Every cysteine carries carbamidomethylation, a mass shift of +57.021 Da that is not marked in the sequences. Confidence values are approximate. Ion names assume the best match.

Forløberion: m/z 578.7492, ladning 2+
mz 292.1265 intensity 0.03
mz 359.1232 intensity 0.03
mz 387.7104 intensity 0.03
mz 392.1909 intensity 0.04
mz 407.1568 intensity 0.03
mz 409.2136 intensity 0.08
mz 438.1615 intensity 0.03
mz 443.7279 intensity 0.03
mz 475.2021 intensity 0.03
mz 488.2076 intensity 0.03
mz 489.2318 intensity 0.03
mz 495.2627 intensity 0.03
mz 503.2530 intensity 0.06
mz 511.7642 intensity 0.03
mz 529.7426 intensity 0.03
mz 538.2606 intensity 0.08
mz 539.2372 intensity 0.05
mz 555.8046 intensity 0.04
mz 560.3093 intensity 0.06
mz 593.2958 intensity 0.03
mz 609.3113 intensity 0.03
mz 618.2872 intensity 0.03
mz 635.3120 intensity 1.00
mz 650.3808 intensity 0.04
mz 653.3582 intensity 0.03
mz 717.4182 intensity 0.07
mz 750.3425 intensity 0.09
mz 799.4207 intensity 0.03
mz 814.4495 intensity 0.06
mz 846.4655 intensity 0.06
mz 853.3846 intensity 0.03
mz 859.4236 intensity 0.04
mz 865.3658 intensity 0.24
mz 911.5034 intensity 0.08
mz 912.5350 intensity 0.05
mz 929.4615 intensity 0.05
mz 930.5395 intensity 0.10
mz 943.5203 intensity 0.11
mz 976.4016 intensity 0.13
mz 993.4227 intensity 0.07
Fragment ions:
292.1265: b2
392.1909: y3-NH3
407.1568: b3
409.2136: y3
488.2076: y8-H2O++
538.2606: y4
618.2872: y5-NH3
635.3120: y5
750.3425: y6
865.3658: y7
976.4016: y8-NH3
993.4227: y8
ID: YQDDPESFR
Chance of being right: 99%
PTMs: none
Theoretical neutral mass: 1155.4833 Da
Error: +0.5 ppm
Matched intensity: 59%
Bond coverage: 6 of 8
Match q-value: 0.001
Neutral mass: 1155.484 Da
Order not fixed by the main ion series: S7-R9

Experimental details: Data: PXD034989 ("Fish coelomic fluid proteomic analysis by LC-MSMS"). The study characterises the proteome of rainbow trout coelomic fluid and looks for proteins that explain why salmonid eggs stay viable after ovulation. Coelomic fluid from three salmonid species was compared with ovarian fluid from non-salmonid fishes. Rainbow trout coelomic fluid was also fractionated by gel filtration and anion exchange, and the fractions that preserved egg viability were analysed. The proteins had been digested by trypsin. Mass spectrometer used: timsTOF Pro.